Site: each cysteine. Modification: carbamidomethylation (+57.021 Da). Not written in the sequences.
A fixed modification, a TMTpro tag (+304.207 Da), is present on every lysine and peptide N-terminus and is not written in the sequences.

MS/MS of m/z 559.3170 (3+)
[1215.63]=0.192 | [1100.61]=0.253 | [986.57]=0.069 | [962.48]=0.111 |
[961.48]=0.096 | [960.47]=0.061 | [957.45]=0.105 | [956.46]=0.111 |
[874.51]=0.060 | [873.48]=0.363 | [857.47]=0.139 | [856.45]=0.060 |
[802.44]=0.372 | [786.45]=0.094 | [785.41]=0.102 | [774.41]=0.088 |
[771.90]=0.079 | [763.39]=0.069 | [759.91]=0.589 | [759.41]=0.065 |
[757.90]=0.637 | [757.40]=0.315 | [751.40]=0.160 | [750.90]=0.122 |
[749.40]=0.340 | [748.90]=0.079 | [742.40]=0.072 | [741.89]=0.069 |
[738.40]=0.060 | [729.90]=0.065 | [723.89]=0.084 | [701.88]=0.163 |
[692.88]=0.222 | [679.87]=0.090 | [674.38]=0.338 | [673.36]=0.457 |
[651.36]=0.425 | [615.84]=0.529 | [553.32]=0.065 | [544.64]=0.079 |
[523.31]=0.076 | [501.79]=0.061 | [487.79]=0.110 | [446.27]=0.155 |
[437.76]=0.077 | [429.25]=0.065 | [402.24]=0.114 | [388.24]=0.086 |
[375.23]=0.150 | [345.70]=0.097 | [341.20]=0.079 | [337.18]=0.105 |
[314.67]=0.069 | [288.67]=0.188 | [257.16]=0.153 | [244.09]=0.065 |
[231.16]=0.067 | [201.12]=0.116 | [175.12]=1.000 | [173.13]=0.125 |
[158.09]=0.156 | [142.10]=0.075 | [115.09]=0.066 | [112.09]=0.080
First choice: RDNLAQDLATVR [high, 99%]
PTMs: only the fixed ones; Chemical formula: C64[13C]7H123N21[15N]2O23; Calculated mass: 1674.9338 Da; Matched intensity: 62%; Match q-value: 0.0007; Source protein: Glial fibrillary acidic protein (GFAP, P14136); Species: Homo sapiens; Neutral mass: 1674.929 Da; Cleavage: one end was not made by the enzyme; Order not fixed by the main ion series: D7-L8
Peak labels:
- 175.12: y_1
- 615.84: b_8 2+
- 673.36: b_3-NH3
- 651.36: b_9 2+
- 802.44: y_7
- 873.48: y_8
- 674.38: y_6
- 1100.61: y_10
- 692.88: b_10-H2O 2+
- 1215.63: y_11
- 288.67: b_2 2+
- 701.88: b_10 2+
- 158.09: y_1-NH3
- 446.27: y_4
- 257.16: y_2-NH3
- 375.23: y_3
- 857.47: b_5-NH3
- 173.13: internal TV-CO
- 201.12: internal TV
- 402.24: b_4 2+
- 337.18: b_3-NH3 2+
- 785.41: y_7-NH3
- 345.70: b_3 2+
- 786.45: b_4-NH3
- 112.09: imm(R-NH3)
- 437.76: b_5 2+
- 986.57: y_9
- 231.16: b_1 2+
- 244.09: internal QD
- 553.32: p-H2O 3+
- 429.25: y_4-NH3
- 501.79: b_6 2+
- 856.45: y_8-NH3
- 874.51: b_5

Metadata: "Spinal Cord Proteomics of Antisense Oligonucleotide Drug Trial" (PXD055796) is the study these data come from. The sample is from Homo sapiens. Recorded for this sample: run type: fraction series; material: spinal cord tissue; extract: high-pH reversed-phase peptide fraction; fraction: 62. Cleaved with trypsin. Fragmentation was carried out by HCD, with Orbitrap Astral as the instrument.